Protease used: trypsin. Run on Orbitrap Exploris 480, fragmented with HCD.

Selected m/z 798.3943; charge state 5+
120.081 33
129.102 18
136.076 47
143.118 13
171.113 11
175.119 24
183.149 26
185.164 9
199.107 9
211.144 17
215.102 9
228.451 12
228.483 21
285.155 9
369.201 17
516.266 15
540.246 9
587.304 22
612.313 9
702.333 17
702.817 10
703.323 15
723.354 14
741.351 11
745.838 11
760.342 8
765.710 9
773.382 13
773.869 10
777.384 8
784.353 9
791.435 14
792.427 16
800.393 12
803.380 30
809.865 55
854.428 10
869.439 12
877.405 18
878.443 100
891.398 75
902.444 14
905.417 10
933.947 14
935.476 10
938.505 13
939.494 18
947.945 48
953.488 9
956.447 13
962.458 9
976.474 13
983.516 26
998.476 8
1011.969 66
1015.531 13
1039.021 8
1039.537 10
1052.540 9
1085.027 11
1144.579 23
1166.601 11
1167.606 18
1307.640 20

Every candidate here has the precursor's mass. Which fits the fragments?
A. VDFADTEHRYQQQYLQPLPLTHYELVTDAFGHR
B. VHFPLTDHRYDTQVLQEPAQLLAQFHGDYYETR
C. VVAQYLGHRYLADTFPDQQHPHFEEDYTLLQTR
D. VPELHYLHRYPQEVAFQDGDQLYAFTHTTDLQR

Option: A; peptide: VDFADTEHRYQQQYLQPLPLTHYELVTDAFGHR.

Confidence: near certain, 99%
Assignments: 120.081 is imm(F); 136.076 is imm(Y); 175.119 is y1; 183.149 is int. PL-CO; 211.144 is int. PL; 215.102 is b2; 369.201 is y3; 516.266 is y4; 540.246 is b13³⁺; 587.304 is y5; 612.313 is int. PLTHY; 702.333 is y6; 745.838 is b12²⁺; 773.382 is y13²⁺; 777.384 is b19³⁺; 803.380 is y7; 809.865 is b13²⁺; 869.439 is y15-H2O²⁺; 878.443 is y15²⁺; 891.398 is b14²⁺; 902.444 is y8; 947.945 is b15²⁺; 983.516 is y17²⁺; 1011.969 is b16²⁺; 1015.531 is y9; 1039.021 is y18-NH3²⁺; 1144.579 is y10; 1307.640 is y11